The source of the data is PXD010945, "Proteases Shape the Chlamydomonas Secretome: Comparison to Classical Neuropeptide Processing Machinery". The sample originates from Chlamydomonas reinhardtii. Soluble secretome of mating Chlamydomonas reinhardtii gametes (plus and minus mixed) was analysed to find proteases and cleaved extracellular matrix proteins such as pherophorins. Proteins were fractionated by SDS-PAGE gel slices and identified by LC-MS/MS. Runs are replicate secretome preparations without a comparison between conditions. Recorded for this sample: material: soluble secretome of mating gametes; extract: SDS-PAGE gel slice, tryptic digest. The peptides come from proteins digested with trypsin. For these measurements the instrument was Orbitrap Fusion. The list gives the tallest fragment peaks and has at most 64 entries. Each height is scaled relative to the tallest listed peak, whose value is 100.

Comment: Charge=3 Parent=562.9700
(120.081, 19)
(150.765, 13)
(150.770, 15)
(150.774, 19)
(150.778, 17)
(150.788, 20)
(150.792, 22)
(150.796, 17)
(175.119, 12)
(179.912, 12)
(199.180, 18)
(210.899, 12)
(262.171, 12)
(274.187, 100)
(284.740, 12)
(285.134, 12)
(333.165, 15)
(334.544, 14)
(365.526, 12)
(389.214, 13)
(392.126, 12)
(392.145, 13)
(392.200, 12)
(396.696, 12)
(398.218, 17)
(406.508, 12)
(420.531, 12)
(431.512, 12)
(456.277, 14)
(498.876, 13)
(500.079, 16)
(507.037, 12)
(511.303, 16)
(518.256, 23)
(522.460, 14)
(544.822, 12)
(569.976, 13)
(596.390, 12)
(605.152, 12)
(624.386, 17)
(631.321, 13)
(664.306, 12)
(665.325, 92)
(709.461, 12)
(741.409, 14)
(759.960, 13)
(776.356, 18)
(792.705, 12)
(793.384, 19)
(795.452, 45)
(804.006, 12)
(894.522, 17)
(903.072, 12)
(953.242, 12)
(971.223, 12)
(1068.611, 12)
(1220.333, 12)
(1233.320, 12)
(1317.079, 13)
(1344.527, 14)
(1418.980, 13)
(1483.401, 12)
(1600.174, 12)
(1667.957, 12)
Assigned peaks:
| m/z | ion |
|---|---|
| 175.119 | y1 +R |
| 274.187 | y2 +V |
| 389.214 | y3 +D |
| 518.256 | y4 +E |
| 665.325 | y5 +F |
| 333.165 | y5++ |
| 793.384 | y6 +Q |
| 511.303 | b4 |
| 624.386 | b5 +I |
| 795.452 | b7 +GN |
| 894.522 | b8 +V |
| 776.356 | y6-NH3 |
| 199.180 | a2 |
| 596.390 | a5 |
| 392.145 | int. FED |
| 398.218 | int. LFH |
| 120.081 | Imm-F |
Putative peptide: LLFHIGNVQFEDVR, probability 0.99
Chemical formula: C78H119N21O21
Monoisotopic mass: 1685.8889 Da
Matched intensity: 43%
From protein: Uncharacterized protein (CHLRE_16g688550v5, A8JBA7)
Position in protein: 19-32
Organism: Chlamydomonas reinhardtii
Measured neutral mass: 1685.888 Da